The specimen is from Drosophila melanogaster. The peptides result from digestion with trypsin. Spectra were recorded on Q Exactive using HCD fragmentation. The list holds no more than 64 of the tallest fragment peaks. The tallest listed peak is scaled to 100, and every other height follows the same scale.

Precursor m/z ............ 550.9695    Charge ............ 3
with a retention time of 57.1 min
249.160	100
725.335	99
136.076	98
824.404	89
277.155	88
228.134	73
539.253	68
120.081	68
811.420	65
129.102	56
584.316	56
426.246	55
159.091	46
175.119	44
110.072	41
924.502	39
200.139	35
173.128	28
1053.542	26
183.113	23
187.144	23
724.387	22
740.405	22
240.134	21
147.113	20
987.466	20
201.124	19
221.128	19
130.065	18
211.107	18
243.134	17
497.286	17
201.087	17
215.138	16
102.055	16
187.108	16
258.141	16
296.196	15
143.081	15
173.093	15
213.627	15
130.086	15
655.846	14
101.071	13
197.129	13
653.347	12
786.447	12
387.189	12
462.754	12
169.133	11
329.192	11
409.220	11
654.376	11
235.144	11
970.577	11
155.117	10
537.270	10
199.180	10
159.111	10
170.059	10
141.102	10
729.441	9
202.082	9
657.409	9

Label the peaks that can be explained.
y1: 175.119
y5: 653.347
y6: 724.387
y7: 811.420
y8: 924.502
y8(2+): 462.754
y9: 1053.542
y12(2+): 655.846
b2: 228.134
b2-NH3: 211.107
a2: 200.139
internal-GSLE: 387.189
Imm-E: 102.055
Imm-H: 110.072

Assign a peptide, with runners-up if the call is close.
{"INIGSLELSANHNIR": "firm"}

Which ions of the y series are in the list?
y1, y5, y6, y7, y8, y9 and y12.

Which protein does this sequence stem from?
ATP-dependent RNA helicase p62 (Rm62, P19109), residues 487 to 501 (other genes whose proteins hold it: 1).

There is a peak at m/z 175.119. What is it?
Ion: y1. m/z: 175.119. Corresponds to the last residue (R), charge 1+.

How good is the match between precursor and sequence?
The m/z calculates to 550.9689, so the error is +1.1 ppm.